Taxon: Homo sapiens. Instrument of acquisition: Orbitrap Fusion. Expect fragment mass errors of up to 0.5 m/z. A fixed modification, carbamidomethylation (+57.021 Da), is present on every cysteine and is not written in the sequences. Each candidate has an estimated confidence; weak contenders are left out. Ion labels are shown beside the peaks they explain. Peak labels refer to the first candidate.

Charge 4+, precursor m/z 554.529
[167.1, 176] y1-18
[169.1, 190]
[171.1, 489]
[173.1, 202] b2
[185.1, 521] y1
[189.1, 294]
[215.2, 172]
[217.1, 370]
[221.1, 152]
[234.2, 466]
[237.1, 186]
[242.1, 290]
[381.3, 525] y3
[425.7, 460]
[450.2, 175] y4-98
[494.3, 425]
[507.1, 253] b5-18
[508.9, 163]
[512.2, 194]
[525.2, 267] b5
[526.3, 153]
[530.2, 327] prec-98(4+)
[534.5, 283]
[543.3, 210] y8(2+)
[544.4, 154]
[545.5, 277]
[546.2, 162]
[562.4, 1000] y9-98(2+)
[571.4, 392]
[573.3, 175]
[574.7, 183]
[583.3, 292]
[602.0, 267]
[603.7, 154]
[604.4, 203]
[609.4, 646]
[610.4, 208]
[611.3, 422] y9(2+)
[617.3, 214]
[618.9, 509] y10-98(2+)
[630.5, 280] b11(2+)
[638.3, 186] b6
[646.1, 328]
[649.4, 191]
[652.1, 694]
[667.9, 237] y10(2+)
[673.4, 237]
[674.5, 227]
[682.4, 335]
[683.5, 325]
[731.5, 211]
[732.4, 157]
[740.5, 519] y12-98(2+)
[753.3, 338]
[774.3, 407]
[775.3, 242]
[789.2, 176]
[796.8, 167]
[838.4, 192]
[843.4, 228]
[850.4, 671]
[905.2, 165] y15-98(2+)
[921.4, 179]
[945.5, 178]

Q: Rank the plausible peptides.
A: GDK[Label:13C(6)15N(2)]SELNEIK[Label:13C(6)15N(2)]ENQR[Label:13C(6)15N(4)]S[Phospho]PVR[Label:13C(6)15N(4)] (confident)

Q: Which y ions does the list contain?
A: y1, y3, y8, y9 and y10.